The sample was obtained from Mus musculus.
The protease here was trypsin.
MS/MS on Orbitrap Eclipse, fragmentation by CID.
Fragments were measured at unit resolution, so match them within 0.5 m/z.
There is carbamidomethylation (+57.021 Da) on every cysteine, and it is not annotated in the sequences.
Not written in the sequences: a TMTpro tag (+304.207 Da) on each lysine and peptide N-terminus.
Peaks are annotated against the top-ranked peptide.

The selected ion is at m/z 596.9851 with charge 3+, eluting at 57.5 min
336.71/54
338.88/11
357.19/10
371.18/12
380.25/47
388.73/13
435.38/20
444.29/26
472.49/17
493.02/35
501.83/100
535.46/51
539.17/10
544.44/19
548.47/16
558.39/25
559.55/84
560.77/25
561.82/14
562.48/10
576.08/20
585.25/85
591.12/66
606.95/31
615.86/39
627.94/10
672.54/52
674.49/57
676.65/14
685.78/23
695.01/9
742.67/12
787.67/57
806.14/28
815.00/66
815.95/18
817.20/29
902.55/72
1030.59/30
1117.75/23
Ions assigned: 472.49 (y4); 559.55 (y5 +S); 674.49 (y6 +D); 787.67 (y7 +L); 902.55 (y8 +D); 1030.59 (y9 +Q); 1117.75 (y10 +S); 627.94 (y11++ +H); 535.46 (b2 +TE); 672.54 (b3 +H); 336.71 (b3++); 380.25 (b4++ +S); 444.29 (b5++ +Q); 501.83 (b6++ +D); 558.39 (b7++ +L); 615.86 (b8++ +D); 695.01 (b10++ +SA); 493.02 (b6-H2O++); 606.95 (b8-H2O++); 742.67 (b11-H2O++); 591.12 (precursor-H2O+++)
Top hit: TEHSQDLDSALLR
Confidence: very high, 99%
Modified residues: only the fixed ones | Monoisotopic mass: 1787.9338 Da | Precursor error: -0.2 ppm | Matched intensity: 67% | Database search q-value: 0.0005 | Measured neutral mass: 1787.933 Da | Peptide ends: one end was not made by the enzyme